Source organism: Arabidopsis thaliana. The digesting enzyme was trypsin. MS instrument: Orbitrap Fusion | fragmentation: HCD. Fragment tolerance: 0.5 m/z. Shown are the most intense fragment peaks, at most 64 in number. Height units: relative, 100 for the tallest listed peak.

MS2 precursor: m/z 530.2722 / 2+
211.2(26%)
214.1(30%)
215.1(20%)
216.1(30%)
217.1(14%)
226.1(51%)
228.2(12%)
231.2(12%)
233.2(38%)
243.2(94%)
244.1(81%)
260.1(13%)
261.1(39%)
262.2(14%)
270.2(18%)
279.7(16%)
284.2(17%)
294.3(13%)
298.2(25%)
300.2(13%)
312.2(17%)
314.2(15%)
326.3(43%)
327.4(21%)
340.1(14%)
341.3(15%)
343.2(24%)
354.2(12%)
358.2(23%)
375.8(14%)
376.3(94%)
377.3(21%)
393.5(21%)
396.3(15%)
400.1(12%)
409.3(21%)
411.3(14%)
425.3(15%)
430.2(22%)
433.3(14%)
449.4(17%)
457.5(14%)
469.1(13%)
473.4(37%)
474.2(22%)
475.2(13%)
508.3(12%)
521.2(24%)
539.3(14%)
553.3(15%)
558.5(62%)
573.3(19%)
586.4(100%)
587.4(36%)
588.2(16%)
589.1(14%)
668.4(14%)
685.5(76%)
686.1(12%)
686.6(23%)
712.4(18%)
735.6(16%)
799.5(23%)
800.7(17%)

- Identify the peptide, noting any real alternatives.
    M[Oxidation]IDPIVNEL | 0.95

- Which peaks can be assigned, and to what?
  233.2: a2+, 243.2: b2-H2O+, 261.1: b2+ or y2+, 358.2: b3-H2O+ or y3-NH3+, 376.3: b3+, 377.3: b3+ isotope, 473.4: b4+, 586.4: b5+, 685.5: b6+, 799.5: y7+ or b7+

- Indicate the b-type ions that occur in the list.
  b3, b4, b5 and b6.

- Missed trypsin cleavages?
  The peptide contains none.

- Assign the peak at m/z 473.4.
  Peak at m/z 473.4, assigned b4+: the first 4 residues (MIDP), charge 1+.

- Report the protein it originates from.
  Thioredoxin M1, chloroplastic (At1g03680, O48737), residues 109 to 117; the same sequence is also encoded elsewhere (other genes: 1).